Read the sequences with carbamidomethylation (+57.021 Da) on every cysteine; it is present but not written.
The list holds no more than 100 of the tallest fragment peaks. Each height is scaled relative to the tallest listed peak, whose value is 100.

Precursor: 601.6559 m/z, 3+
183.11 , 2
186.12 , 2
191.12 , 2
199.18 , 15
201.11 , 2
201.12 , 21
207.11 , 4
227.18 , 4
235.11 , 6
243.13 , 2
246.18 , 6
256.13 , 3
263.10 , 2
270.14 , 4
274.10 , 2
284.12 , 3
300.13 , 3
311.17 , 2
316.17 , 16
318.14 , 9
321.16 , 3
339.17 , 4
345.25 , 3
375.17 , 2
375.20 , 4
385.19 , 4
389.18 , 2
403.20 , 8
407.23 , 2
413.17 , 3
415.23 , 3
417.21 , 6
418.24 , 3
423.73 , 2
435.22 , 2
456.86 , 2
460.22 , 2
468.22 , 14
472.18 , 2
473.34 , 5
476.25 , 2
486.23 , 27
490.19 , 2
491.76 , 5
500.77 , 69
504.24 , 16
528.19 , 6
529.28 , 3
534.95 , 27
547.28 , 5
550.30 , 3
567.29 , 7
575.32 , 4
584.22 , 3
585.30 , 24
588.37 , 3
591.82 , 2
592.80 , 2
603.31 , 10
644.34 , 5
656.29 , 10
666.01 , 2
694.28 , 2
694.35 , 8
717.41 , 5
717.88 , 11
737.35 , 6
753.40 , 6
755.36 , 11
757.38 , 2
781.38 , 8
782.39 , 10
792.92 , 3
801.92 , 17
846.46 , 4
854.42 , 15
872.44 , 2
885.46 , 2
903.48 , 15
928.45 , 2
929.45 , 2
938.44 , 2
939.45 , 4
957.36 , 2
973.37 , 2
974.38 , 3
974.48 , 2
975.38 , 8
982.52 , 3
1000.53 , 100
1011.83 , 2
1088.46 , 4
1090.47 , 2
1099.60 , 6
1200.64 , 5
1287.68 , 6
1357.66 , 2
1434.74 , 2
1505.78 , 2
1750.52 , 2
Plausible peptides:
  TVPAFSTVPGEEDKVVK (prob. 99%)
PTMs: none | Calculated monoisotopic mass: 1801.9462 Da | Mass error: -0.2 ppm | Share of listed intensity explained: 64% | Bond coverage: 14 of 16 | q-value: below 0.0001 | From protein: Dihydrolipoamide acetyltransferase component of pyruvate dehydrogenase complex (CTHT_0009610, G0S0D3) | Location: 454-470 | Organism: Chaetomium thermophilum | Observed mass: 1801.946 Da | Order not shown by the fragments: T1-V2, V16-K17
Assignments:
183.11 b2-H2O
201.12 b2
207.11 internal-FS-CO
235.11 internal-FS
246.18 y2
284.12 internal-PGE
316.17 internal-PAF
345.25 y3
403.20 internal-PAFS
413.17 internal-PGEE
415.23 internal-VPAF
423.73 y7++
435.22 internal-FSTV
473.34 y4
491.76 y9-H2O++
500.77 y9++
504.24 internal-PAFST
528.19 internal-PGEED
534.95 y15+++
550.30 y10++
575.32 a6
585.30 b6-H2O
588.37 y5
591.82 y11-H2O++
603.31 b6
644.34 y12++
656.29 internal-PGEEDK
717.41 y6
717.88 y13++
753.40 y14++
792.92 y15-H2O++
801.92 y15++
846.46 y7
885.46 y8-H2O
903.48 y8
982.52 y9-H2O
1000.53 y9
1099.60 y10
1200.64 y11
1287.68 y12
1434.74 y13
1505.78 y14
Probable co-eluting peptide: EGSFSFETAAR (2+), giving b3 274.10, y4 418.24, y5 547.28, y6 694.35, y7 781.38, y8 928.45

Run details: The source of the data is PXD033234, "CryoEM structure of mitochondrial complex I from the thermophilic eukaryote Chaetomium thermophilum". The sample originates from Thermochaetoides thermophila. Sample details: material: purified mitochondrial complex I. Proteins were proteolysed with trypsin. Mass spectrometer: Orbitrap Fusion Lumos. Fragmentation method: HCD.